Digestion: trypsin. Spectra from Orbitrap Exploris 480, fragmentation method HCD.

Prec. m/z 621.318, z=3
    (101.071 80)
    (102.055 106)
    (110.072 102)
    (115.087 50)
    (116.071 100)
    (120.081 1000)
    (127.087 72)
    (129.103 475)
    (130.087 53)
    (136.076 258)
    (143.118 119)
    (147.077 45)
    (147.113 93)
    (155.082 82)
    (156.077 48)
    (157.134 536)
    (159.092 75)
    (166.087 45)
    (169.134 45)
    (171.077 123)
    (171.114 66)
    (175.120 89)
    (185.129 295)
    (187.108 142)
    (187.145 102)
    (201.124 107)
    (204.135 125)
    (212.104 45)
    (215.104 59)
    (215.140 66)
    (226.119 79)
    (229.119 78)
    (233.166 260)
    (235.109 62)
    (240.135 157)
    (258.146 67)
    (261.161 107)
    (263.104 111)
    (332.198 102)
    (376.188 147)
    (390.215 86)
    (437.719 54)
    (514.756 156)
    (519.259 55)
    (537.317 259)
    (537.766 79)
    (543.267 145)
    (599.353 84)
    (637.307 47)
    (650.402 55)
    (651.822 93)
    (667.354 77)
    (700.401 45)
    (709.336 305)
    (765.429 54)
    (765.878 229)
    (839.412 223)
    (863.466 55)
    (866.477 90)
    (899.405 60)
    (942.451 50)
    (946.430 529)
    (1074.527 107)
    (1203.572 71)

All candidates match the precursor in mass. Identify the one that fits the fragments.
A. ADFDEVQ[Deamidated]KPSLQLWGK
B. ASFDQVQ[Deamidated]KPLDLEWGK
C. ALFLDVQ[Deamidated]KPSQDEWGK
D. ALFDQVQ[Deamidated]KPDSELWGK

Option C, ALFLDVQ[Deamidated]KPSQDEWGK.

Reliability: almost certain
Fragment annotation: immonium Q at 101.071, immonium E at 102.055, immonium F at 120.081, y1-H2O+ at 129.103, y1-NH3+ at 130.087, y1+ at 147.113, a2+ at 157.134, immonium W at 159.092, b2+ at 185.129, y2-NH3+ at 187.108, LD-CO internal at 201.124, y2+ at 204.135, DV internal at 215.104, LD internal at 229.119, LF-CO internal at 233.166, Q[Deamidated]K internal at 258.146, LF internal at 261.161, b3+ at 332.198, FLD internal at 376.188, y3+ at 390.215, y4+ at 519.259, y9++ at 537.766, y11++ at 651.822, y12++ at 709.336, y13++ at 765.878, y14++ at 839.412, y8+ at 946.430, y9+ at 1074.527, y10+ at 1203.572